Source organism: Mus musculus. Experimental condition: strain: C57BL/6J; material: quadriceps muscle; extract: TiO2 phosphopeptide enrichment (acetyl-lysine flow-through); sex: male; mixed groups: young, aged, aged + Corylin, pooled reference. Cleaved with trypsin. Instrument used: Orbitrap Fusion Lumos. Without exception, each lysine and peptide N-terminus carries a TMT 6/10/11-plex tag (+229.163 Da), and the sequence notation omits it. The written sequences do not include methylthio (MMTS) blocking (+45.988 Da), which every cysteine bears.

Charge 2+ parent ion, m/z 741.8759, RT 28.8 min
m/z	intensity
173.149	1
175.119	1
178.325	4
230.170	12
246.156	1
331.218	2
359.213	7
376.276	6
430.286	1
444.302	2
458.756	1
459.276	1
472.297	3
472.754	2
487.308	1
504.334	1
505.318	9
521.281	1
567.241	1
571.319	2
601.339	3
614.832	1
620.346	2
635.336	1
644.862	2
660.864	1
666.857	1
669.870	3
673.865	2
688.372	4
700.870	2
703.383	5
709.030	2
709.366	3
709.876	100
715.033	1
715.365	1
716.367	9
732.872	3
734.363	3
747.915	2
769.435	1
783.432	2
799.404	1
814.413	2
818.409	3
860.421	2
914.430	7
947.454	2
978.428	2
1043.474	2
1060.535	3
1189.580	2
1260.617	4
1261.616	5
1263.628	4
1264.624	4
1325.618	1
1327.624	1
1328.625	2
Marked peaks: 230.170 = intact tag; 331.218 = a_1; 359.213 = b_1; 376.276 = y_1; 444.302 = a_2; 472.297 = b_2; 601.339 = b_3; 688.372 = a_4; 703.383 = y_4-CH4SO; 709.876 = precursor-CH4SO++; 716.367 = b_4; 732.872 = precursor-H2O++; 818.409 = y_5-CH4SO; 947.454 = y_6-CH4SO; 1043.474 = b_7-CH4SO; 1060.535 = y_7-CH4SO
Suggested sequence: EIEN[Deamidated]EDM[Oxidation]K
Certainty: possible
Precursor neutral mass: 1481.737 Da